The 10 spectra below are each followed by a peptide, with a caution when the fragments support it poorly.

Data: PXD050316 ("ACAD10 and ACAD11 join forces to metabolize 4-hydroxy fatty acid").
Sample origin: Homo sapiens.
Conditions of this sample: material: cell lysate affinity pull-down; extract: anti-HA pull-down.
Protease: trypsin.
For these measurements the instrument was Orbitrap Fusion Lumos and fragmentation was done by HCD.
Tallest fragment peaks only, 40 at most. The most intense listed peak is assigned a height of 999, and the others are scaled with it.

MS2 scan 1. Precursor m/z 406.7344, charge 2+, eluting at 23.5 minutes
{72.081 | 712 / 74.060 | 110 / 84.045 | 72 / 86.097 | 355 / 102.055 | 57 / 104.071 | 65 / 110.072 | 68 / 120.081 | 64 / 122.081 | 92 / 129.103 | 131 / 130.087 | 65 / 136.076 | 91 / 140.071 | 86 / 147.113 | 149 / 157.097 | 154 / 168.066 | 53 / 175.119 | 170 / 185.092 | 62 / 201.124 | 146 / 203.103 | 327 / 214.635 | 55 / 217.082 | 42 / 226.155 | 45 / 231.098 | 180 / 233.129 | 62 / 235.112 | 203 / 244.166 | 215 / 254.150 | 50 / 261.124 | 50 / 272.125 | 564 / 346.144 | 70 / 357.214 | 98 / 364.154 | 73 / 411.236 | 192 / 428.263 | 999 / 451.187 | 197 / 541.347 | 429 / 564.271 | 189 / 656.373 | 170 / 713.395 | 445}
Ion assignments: 175.119 [y(1) +R] | 428.263 [y(4) +PGV] | 214.635 [y(4)^2] | 541.347 [y(5) +I] | 656.373 [y(6) +D] | 713.395 [y(7) +G] | 157.097 [b(2) +VG] | 272.125 [b(3) +D] | 411.236 [y(4)-NH3] | 129.103 [a(2)] | 254.150 [internal PGV] | 72.081 [immonium V] | 86.097 [immonium L/I]
Best match: VGDIPGVR [0.99]
Theoretical neutral mass: 811.4552 Da; Backbone bonds with an ion: 5 of 7; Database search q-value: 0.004; Species: Homo sapiens

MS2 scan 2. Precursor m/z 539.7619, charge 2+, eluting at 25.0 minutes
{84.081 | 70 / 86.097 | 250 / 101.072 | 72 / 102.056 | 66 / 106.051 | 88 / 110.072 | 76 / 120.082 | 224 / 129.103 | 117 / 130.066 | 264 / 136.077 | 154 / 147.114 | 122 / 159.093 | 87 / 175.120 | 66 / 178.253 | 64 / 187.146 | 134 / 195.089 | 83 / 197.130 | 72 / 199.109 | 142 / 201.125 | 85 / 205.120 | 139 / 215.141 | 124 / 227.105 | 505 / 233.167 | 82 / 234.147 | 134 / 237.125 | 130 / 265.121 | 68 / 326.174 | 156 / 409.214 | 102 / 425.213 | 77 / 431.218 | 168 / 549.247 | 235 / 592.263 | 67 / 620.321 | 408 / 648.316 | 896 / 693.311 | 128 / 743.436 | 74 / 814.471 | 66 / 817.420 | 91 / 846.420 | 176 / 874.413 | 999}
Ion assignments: 106.051 [y(1) +S] | 205.120 [y(2) +V] | 431.218 [y(4) +PE] | 549.247 [b(4)] | 648.316 [b(5) +V] | 874.413 [b(7) +PE] | 620.321 [a(5)] | 846.420 [a(7)] | 326.174 [internal VPE] | 102.056 [immonium E] | 136.077 [immonium Y]
Best match: RDNYVPEVS [0.95]
Theoretical neutral mass: 1077.5091 Da; Backbone bonds with an ion: 4 of 8; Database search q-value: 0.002; Species: Homo sapiens

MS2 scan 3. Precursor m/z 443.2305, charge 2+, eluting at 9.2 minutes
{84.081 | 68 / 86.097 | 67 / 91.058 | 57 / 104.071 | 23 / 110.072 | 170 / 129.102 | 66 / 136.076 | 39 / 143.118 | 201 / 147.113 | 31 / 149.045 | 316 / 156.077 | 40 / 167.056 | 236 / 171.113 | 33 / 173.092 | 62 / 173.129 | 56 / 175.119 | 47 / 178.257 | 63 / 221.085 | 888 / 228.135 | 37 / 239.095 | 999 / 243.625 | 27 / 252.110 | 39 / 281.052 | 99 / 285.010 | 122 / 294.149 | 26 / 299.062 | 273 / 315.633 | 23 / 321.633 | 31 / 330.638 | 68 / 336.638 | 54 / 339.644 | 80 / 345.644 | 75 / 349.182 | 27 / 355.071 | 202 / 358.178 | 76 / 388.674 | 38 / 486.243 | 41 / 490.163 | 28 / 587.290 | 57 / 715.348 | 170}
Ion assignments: 175.119 [y(1) +R] | 349.182 [y(3) +SS] | 486.243 [y(4) +H] | 243.625 [y(4)^2] | 587.290 [y(5) +T] | 294.149 [y(5)^2] | 715.348 [y(7) +GA] | 358.178 [y(7)^2] | 171.113 [b(2) +GI] | 228.135 [b(3) +G] | 143.118 [a(2)] | 86.097 [immonium L/I] | 110.072 [immonium H]
Best match: GIGATHSSR [0.90]
Theoretical neutral mass: 884.4464 Da; Backbone bonds with an ion: 6 of 8; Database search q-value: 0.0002; Species: Homo sapiens

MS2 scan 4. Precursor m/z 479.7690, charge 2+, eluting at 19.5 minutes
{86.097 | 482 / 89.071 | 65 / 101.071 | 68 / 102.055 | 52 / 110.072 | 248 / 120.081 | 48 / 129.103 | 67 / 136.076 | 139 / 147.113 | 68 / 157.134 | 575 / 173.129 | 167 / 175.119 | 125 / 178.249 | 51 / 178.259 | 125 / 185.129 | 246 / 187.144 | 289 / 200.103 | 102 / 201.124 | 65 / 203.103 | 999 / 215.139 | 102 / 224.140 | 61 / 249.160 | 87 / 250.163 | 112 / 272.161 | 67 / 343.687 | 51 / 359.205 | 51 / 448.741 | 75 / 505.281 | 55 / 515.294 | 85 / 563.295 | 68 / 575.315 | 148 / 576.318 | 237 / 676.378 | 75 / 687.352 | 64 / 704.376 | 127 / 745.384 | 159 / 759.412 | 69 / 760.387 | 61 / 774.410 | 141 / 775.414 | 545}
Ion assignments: 175.119 [y(1) +R] | 575.315 [y(5)] | 774.410 [y(7) +AQ] | 185.129 [b(2) +AI] | 157.134 [a(2)] | 86.097 [immonium L/I] | 101.071 [immonium Q] | 102.055 [immonium E]
Best match: AIAQAESLR [0.45]

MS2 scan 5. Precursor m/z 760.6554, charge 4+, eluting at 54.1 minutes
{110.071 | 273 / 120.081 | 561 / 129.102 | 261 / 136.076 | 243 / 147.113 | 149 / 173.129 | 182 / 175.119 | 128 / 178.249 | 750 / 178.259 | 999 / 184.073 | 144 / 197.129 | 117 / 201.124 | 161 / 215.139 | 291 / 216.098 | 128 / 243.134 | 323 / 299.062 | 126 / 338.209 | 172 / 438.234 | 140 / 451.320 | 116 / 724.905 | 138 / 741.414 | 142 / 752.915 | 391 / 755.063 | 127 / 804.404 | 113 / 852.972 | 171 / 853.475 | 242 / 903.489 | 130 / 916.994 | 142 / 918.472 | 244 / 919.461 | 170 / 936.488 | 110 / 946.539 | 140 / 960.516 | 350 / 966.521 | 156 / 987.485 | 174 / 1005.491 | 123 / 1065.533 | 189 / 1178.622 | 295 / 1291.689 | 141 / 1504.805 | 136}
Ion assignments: 147.113 [y(1) +K] | 438.234 [y(3) +YQ] | 918.472 [y(7)] | 1065.533 [y(8) +F] | 1178.622 [y(9) +L] | 1291.689 [y(10) +I] | 1504.805 [y(13) +GGV] | 752.915 [y(13)^2] | 852.972 [y(15)^2 +SI] | 916.994 [y(16)^2 +Q] | 243.134 [b(2) +EI] | 804.404 [b(7)] | 129.102 [y(1)-H2O] | 338.209 [b(3)-H2O] | 215.139 [a(2)] | 173.129 [internal SI-CO] | 201.124 [internal SI] | 216.098 [internal QS] | 110.071 [immonium H] | 120.081 [immonium F] | 136.076 [immonium Y] | 853.475 [y(15)^2 iso1]
Best match: EILFSVDSSINQSIGGVILFHETLYQK selected as M+2 [0.90]
Theoretical neutral mass: 3036.5808 Da; Backbone bonds with an ion: 11 of 26; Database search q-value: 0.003; Species: Homo sapiens

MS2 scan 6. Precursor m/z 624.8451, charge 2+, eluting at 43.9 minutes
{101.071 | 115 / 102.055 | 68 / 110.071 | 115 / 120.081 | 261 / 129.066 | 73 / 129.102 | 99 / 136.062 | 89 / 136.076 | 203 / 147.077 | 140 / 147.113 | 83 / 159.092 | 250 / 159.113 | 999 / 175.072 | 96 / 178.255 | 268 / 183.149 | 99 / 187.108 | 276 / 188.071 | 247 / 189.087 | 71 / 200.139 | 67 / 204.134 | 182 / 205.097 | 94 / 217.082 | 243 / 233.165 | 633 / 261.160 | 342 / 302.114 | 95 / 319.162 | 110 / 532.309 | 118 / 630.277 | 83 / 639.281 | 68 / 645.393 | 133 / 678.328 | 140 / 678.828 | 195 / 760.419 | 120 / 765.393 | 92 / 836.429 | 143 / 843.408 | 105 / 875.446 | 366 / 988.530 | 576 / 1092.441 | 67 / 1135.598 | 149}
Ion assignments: 147.113 [y(1) +K] | 532.309 [y(5)] | 645.393 [y(6) +L] | 760.419 [y(7) +D] | 988.530 [y(9) +LD] | 1135.598 [y(10) +F] | 261.160 [b(2) +IF] | 875.446 [b(8)] | 129.102 [y(1)-H2O] | 233.165 [a(2)] | 120.081 [immonium F]
Best match: IFLDDLGTNLK [0.99]
Theoretical neutral mass: 1247.6762 Da; Backbone bonds with an ion: 7 of 10; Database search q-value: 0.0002; Species: Homo sapiens

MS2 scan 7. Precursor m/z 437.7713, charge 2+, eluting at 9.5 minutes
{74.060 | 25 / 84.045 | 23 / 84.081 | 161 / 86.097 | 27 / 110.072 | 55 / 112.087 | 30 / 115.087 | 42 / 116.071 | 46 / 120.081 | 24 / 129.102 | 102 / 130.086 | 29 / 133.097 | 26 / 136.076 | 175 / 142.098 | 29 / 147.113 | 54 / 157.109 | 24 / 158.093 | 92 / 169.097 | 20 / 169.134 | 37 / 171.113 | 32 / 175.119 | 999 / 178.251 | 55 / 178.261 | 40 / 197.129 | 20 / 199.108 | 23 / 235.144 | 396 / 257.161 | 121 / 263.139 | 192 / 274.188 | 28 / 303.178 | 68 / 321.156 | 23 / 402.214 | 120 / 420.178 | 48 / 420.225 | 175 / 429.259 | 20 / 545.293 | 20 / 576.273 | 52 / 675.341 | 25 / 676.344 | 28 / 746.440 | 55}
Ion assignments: 147.113 [y(1) +K] | 746.440 [y(7)] | 129.102 [y(1)-H2O] | 130.086 [y(1)-NH3] | 169.097 [b(2)-NH3] | 429.259 [parent-NH3^2] | 74.060 [immonium T] | 84.045 [immonium Q-NH3] | 84.081 [immonium K-NH3] | 86.097 [immonium L/I]
Best match: KGTLVQTK [0.45]

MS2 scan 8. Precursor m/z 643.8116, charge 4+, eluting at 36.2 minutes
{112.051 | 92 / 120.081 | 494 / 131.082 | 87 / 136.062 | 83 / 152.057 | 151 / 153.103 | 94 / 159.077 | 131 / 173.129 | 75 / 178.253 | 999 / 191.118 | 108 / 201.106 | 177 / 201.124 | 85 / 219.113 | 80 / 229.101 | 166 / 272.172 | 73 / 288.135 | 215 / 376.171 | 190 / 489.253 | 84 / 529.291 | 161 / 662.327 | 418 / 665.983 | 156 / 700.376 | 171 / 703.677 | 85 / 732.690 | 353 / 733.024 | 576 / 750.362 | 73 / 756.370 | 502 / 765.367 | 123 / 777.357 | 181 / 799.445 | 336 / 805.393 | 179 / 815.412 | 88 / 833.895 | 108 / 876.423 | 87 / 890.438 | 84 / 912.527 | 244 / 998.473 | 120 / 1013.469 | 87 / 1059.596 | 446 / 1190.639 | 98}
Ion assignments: 662.327 [y(5)] | 777.357 [y(6) +D] | 876.423 [y(7) +V] | 1013.469 [y(8) +H] | 765.367 [y(12)^2] | 833.895 [y(13)^2 +H] | 890.438 [y(14)^2 +L] | 998.473 [y(16)^2 +SE] | 665.983 [y(16)^3] | 703.677 [y(17)^3 +L] | 756.370 [y(12)-H2O^2] | 120.081 [immonium F]
Best match: TFSQLSELHC(cam)DKLHVDPENFR [0.90]
Theoretical neutral mass: 2571.2176 Da; Backbone bonds with an ion: 9 of 20; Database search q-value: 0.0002; Species: Homo sapiens

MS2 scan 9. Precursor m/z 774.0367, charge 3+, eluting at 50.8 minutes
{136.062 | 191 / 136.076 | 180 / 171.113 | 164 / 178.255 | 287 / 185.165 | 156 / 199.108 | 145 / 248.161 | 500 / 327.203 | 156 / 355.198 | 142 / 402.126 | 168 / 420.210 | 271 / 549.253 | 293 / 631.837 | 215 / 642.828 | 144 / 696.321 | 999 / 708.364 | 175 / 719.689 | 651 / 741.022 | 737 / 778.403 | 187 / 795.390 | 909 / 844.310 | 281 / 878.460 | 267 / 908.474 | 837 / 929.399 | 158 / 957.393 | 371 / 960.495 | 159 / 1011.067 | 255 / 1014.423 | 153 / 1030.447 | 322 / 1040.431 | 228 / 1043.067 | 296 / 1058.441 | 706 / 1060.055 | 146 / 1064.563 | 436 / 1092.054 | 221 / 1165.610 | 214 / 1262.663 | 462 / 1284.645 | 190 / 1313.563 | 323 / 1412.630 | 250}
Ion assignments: none
Best match: not identified

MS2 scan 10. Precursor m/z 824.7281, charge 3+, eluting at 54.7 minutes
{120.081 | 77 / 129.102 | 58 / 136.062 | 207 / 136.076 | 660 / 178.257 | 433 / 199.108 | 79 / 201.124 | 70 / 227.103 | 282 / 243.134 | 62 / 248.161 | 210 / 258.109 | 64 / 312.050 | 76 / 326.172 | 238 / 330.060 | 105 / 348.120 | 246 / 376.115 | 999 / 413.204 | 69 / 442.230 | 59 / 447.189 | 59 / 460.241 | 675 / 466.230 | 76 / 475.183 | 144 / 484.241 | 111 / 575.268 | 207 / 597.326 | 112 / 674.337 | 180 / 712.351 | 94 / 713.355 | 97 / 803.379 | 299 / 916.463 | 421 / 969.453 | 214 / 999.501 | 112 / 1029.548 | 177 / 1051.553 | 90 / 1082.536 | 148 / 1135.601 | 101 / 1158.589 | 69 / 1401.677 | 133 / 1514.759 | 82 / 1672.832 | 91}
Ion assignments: 248.161 [y(2) +TK] | 460.241 [y(4) +PD] | 575.268 [y(5) +D] | 674.337 [y(6) +V] | 803.379 [y(7) +E] | 916.463 [y(8) +I] | 1029.548 [y(9) +I] | 1158.589 [y(10) +E] | 1401.677 [y(12) +DQ] | 1514.759 [y(13) +L] | 1672.832 [y(15) +SA] | 999.501 [y(18)^2 +PEV] | 376.115 [b(3) +DN(-nh3)Y] | 475.183 [b(4) +V] | 129.102 [y(1)-H2O] | 442.230 [y(4)-H2O] | 348.120 [a(3)] | 447.189 [a(4)] | 199.108 [internal PE-CO] | 227.103 [internal PE] | 243.134 [internal EI] | 258.109 [internal QE] | 326.172 [internal VPE] | 413.204 [internal PEVS] | 484.241 [internal PEVSA] | 597.326 [internal PEVSAL] | 136.076 [immonium Y]
Best match: DN(-nh3)YVPEVSALDQEIIEVDPDTK [0.70]